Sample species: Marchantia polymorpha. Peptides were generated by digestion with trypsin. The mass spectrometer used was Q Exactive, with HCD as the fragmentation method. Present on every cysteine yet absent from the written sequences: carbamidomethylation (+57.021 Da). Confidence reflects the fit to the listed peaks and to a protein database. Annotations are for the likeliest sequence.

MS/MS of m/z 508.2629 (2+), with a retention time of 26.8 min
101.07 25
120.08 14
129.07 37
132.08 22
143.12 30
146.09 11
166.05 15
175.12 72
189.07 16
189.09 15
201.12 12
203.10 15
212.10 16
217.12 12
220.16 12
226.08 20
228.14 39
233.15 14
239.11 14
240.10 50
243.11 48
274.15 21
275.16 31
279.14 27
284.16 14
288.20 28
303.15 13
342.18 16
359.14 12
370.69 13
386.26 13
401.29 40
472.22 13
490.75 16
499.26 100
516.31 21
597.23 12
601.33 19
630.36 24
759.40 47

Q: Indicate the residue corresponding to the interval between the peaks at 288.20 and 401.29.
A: Delta = 113.09; match: leucine or isoleucine (L/I) (residue mass 113.08).

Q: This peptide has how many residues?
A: The peptide has 8 residues.

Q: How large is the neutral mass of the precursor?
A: With 1.00728 as the proton mass, (m/z − 1.00728) × 2 = 1014.511 Da.

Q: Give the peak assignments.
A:
precursor-H2O²⁺ 499.26
y1 175.12
b2-NH3 240.10
y6 759.40
y3 401.29
y2 288.20
a1 101.07
y5 630.36
y4 516.31
b2-H2O 239.11
b5-H2O 597.23

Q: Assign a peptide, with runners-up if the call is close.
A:
  QQENDLIR: high, 99%

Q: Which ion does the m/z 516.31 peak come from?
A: The annotation at m/z 516.31 is y4, which stands for the last 4 residues (DLIR), charge 1+.